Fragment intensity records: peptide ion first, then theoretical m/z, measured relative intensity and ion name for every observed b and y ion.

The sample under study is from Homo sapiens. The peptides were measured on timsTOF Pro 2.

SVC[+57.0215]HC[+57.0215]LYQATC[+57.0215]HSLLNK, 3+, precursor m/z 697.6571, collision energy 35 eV
261.156 34 y2
356.211 63 y6 2+
379.160 36 b6 2+
460.691 37 b7 2+
484.197 32 b4
487.324 27 y4
522.269 31 y9 2+
574.356 44 y5
586.298 33 y10 2+
644.228 39 b5
711.415 29 y6
724.372 39 y12 2+
757.312 100 b6
759.308 41 b12 2+
802.824 55 b13 2+
804.387 29 y13 2+
871.445 27 y7
872.917 32 y14 2+
915.908 38 b15 2+
920.375 18 b7
952.932 49 y15 2+
972.493 35 y8
1043.530 29 y9
1048.434 60 b8
1119.471 22 b9
1171.589 23 y10
1220.519 27 b10
1380.549 28 b11

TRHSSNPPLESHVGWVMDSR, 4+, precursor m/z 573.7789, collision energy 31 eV
258.156 44 b2
262.151 36 y2
342.165 68 b6 2+
390.691 37 b7 2+
439.217 81 b8 2+
475.232 100 y8 2+
482.247 35 b4
495.759 40 b9 2+
508.218 51 y4
543.761 64 y9 2+
560.281 77 b10 2+
569.279 45 b5
587.277 46 y10 2+
607.287 47 y5
672.326 43 b12 2+
683.322 61 b6
708.340 43 y12 2+
721.860 24 b13 2+
756.867 73 y13 2+
793.366 32 y6
805.393 93 y14 2+
850.388 49 y7
949.447 18 y17 2+
949.456 35 y8
1086.515 27 y9
1173.547 35 y10

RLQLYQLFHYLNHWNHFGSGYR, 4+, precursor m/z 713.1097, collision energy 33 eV
395.204 88 y3
412.196 73 y7 2+
539.257 24 y5
600.338 89 b9 2+
686.326 50 y6
744.350 100 y12 2+
802.457 20 b6
823.385 34 y7
825.882 74 y13 2+
894.411 75 y14 2+
915.541 69 b7
937.427 43 y8
967.945 82 y15 2+
1062.609 37 b8
1082.553 71 b16 2+
1374.609 9 y11

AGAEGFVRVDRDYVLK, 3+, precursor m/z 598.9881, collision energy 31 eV
200.103 55 b3
260.197 39 y2
329.146 64 b4
504.280 42 y8 2+
522.329 62 y4
631.864 62 y10 2+
637.318 100 b12 2+
705.399 34 y11 2+
718.849 60 b13 2+
733.909 73 y12 2+
768.384 38 b14 2+
788.405 32 b8
793.457 23 y6
798.431 83 y13 2+
824.926 90 b15 2+
833.949 57 y14 2+
862.460 98 y15 2+

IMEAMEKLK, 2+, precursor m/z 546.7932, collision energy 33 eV
245.132 41 b2
374.174 28 b3
388.292 36 y3
445.212 40 b4
517.334 42 y4
648.375 35 y5
705.295 28 b6
719.412 69 y6
833.390 60 b7
848.455 100 y7
979.495 67 y8

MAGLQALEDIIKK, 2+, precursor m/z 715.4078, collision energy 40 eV
260.106 66 b3
275.208 65 y2
373.190 43 b4
501.249 79 b5
501.376 50 y4
572.286 56 b6
616.403 59 y5
685.370 46 b7
745.445 50 y6
858.529 100 y7
929.440 50 b9
929.567 30 y8
1042.524 10 b10
1057.625 44 y9
1227.731 44 y11
1298.768 44 y12

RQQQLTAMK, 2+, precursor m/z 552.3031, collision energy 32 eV
278.153 25 y2
349.190 30 y3
413.226 35 b3
450.238 15 y4
541.284 59 b4
563.322 18 y5
654.368 79 b5
691.381 24 y6
755.416 61 b6
819.439 23 y7
826.453 100 b7
947.498 28 y8
957.493 35 b8